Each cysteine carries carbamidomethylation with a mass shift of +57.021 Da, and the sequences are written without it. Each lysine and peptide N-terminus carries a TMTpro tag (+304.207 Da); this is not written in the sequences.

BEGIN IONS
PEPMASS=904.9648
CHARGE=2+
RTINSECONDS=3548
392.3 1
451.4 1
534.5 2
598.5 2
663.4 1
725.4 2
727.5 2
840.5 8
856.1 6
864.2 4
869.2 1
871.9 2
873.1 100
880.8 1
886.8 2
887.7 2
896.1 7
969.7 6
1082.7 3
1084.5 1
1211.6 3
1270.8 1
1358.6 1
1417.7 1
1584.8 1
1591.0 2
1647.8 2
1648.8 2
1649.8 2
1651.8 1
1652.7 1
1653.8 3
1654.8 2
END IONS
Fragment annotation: 451.4 y1, 598.5 y2, 727.5 y3, 1082.7 b7, 1211.6 b8, 896.1 precursor-H2O(2+)
Proposed peptides:
1) SFGEDEIEM(+15.99)K, probability 99%
Formula: C66[13C]14H127N13[15N]4O27S | Theoretical neutral mass: 1807.9159 Da | Precursor error: -0.5 ppm | Cleavages seen: 3 of 9 | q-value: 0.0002 | Order not fixed by the main ion series: S1-I7

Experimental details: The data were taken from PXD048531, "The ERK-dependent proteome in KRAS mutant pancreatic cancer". The analysed material came from Homo sapiens. Sample conditions: material: cultured cells; health: pancreatic ductal adenocarcinoma (KRAS mutant); extract: total peptides (global proteome); multiplexed conditions: SCH772984 1 uM vs vehicle (DMSO), 1 h and 24 h; fraction: 8. The peptides come from proteins digested with trypsin. MS instrument: Orbitrap Fusion Lumos | fragmentation: CID. The fragment scans are low resolution (about ±0.5 m/z).